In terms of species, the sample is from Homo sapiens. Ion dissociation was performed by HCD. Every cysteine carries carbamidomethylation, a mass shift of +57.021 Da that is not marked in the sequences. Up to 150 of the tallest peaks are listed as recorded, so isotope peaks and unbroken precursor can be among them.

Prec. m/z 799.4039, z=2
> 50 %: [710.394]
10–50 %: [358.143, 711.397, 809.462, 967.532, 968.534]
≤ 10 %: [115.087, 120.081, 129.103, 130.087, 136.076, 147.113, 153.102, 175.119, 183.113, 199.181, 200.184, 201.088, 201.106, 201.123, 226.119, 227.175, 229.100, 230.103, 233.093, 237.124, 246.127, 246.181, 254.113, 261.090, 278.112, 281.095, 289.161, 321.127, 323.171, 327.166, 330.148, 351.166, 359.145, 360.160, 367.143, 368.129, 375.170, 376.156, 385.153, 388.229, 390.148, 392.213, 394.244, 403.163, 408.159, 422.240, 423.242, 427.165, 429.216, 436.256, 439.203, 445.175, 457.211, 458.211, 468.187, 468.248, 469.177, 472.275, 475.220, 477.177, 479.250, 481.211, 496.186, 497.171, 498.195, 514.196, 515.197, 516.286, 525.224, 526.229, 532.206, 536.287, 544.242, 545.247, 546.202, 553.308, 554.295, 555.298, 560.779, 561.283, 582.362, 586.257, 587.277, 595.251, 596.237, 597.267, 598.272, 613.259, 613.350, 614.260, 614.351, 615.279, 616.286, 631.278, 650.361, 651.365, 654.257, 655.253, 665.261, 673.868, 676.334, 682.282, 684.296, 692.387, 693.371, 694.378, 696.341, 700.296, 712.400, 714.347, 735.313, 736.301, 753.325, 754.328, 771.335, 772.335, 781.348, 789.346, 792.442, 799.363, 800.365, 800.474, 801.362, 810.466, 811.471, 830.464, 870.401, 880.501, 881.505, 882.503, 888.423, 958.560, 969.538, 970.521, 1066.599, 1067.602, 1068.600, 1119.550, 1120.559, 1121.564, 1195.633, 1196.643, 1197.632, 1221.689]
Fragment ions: y1 +R at 175.119 | y3 +GG at 289.161 | y4 +V at 388.229 | y5 +Q at 516.286 | y6 +P at 613.350 | y7 +P at 710.394 | y8 +V at 809.462 | y9 +A at 880.501 | y10 +S at 967.532 | y11 +V at 1066.599 | y12 +E at 1195.633 | b4 at 403.163 | b5 +E at 532.206 | b6 +V at 631.278 | b8 +SA at 789.346 | b9 +V at 888.423 | y7-17 at 693.371 | y8-17 at 792.442 | b3-18 at 254.113 | b4-18 at 385.153 | b5-18 at 514.196 | b6-18 at 613.259 | b7-18 at 700.296 | b8-18 at 771.335 | b9-18 at 870.401 | a4 at 375.170 | PM-28 internal at 201.106 | PQ internal at 226.119 | PM internal at 229.100 | ME-28 internal at 233.093 | ME internal at 261.090 | PPQ internal at 323.171 | PME internal at 358.143 | MEV internal at 360.160 | VPPQ internal at 422.240 | SPME internal at 445.175 | PMEV internal at 457.211 | PMEVS internal at 544.242 | PMEVSA internal at 615.279 | PM internal isotope at 230.103 | PME internal isotope at 359.145 | VPPQ internal isotope at 423.242 | PMEV internal isotope at 458.211 | b5-18 isotope at 515.197 | PMEVS internal isotope at 545.247 | b6-18 isotope at 614.260 | y6 isotope at 614.351 | PMEVSA internal isotope at 616.286 | y7-17 isotope at 694.378 | y7 isotope at 711.397 | y7 2nd isotope at 712.400 | b8-18 isotope at 772.335 | y8 isotope at 810.466 | y8 2nd isotope at 811.471 | y9 isotope at 881.505 | y9 2nd isotope at 882.503 | y10 isotope at 968.534 | y10 2nd isotope at 969.538 | y11 isotope at 1067.602 | y11 2nd isotope at 1068.600 | y12 isotope at 1196.643
Candidate: SSPMEVSAVPPQVGGR
Est. probability: 99%
Precursor mass error: +0.2 ppm | Bonds covered: 11 of 15 | Organism: Homo sapiens | Measured neutral mass: 1596.793 Da